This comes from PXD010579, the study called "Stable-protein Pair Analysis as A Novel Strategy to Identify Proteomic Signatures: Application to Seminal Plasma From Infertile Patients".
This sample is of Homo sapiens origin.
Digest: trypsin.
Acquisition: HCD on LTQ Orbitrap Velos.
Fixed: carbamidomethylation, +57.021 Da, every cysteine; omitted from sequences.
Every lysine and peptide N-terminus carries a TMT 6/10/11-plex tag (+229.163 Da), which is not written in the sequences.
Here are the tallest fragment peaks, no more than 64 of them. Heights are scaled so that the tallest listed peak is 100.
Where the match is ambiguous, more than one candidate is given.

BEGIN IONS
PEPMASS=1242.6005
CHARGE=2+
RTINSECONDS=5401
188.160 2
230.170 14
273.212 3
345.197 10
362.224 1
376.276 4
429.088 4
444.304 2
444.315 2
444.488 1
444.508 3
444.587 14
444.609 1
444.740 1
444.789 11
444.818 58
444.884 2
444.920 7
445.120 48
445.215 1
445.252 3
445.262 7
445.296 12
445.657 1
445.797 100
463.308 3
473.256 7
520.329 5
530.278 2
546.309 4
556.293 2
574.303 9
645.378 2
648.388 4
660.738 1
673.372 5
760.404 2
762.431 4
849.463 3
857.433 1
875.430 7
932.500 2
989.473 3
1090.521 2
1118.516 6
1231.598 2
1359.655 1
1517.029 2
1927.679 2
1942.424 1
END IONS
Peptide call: DQTVSDNELQEM(ox)SNQGSK
Assignment confidence: 99%
Modified residues: oxidation on M12; Chemical formula: C94[13C]8H168N26[15N]2O41S; Theoretical neutral mass: 2483.1852 Da; Mass error: +0.5 ppm; Intensity explained: 31%; Cleavages seen: 16 of 17; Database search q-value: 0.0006; Organism: Homo sapiens; Specificity: one end was not made by the enzyme; Residues whose order the peaks leave open: E11-M12
Assignments: 230.17 is cleaved tag, 345.20 is b1, 376.28 is y1, 445.26 is a2, 445.30 is y2-H2O, 463.31 is y2, 473.26 is b2, 520.33 is y3, 546.31 is a3, 556.29 is b3-H2O, 574.30 is b3, 645.38 is a4, 648.39 is y4, 673.37 is b4, 760.40 is b5, 762.43 is y5, 849.46 is y6, 875.43 is b6, 932.50 is y7-CH4SO, 989.47 is b7, 1090.52 is a8, 1118.52 is b8, 1231.60 is b9, 1359.66 is b10